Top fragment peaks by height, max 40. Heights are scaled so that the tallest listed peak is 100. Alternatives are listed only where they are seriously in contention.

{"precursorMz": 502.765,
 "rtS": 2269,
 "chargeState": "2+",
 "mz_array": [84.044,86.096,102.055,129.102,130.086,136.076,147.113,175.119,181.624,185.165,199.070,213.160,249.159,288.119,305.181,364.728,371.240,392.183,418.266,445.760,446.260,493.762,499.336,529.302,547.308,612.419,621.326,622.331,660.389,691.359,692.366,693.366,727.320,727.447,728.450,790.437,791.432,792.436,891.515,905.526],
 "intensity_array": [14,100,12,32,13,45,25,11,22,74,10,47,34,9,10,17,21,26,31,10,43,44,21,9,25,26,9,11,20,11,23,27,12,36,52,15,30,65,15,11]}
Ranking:
1. QSELESALK | leaning
2. QSELEIASK | doubtful
Precursor neutral mass: 1003.515 Da
Fragment assignments (best match): 86.096 imm L/I, 493.762 parent-H2O 2+, 129.102 y1-H2O, 418.266 y4, 547.308 y5, 147.113 y1, 660.389 y6, 84.044 imm E-H2O, 130.086 y1-NH3, 727.320 b7-H2O, 102.055 imm E, 199.070 b2-NH3, 288.119 int(ESA), 529.302 y5-H2O

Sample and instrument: Sample source (organism): Arabidopsis thaliana. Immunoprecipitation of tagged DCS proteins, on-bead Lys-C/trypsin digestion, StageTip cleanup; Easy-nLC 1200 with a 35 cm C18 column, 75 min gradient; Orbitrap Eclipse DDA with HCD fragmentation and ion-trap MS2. Conditions of this sample: genotype: DCS2 overexpression (YFP tag); treatment: immunoprecipitation bait DCS2 (YFP tag). The protein sample was treated with trypsin for digestion. Frag. method: HCD.